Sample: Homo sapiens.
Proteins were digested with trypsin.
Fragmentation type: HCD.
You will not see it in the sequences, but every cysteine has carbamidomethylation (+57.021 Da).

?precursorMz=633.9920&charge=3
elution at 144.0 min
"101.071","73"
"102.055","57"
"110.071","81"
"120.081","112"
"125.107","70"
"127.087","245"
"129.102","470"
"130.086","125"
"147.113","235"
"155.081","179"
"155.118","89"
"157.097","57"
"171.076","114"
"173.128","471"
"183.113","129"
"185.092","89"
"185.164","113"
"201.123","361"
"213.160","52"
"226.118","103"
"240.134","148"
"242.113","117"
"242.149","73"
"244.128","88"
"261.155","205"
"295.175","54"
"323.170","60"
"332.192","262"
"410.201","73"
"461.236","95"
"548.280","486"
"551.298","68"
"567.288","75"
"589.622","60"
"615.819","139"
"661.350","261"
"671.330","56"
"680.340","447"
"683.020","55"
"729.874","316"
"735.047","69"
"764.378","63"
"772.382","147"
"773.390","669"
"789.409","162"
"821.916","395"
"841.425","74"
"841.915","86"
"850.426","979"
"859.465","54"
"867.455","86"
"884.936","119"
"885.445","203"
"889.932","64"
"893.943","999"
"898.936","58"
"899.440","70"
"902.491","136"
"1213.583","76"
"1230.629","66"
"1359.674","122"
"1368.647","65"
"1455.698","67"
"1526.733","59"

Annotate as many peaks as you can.
y1 +K at 147.11 | y2 +N at 261.16 | y3 +A at 332.19 | y4 +E at 461.24 | y7 +REL at 859.47 | y9^2 +LE at 551.30 | y10 +E at 1230.63 | y10^2 at 615.82 | y11 +E at 1359.67 | y11^2 at 680.34 | y12^2 +V at 729.87 | y13^2 +S at 773.39 | y14^2 +P at 821.92 | y14^3 at 548.28 | y15^2 +G at 850.43 | y15^3 at 567.29 | y16^2 +S at 893.94 | b2 +LS at 201.12 | y1-H2O at 129.10 | y1-NH3 at 130.09 | y2-NH3 at 244.13 | y11-H2O^2 at 671.33 | y13-H2O^2 at 764.38 | y15-H2O^2 at 841.43 | y15-NH3^2 at 841.92 | y16-H2O^2 at 884.94 | b2-H2O at 183.11 | b3-H2O at 240.13 | a2 at 173.13 | internal GP-CO at 127.09 | internal GP at 155.08 | internal PS-CO at 157.10 | internal PS at 185.09 | internal SGP at 242.11 | E immonium at 102.06 | y16-H2O^2 isotope at 885.45

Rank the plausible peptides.
LSGPSVEELERELEANK
How sure: near certain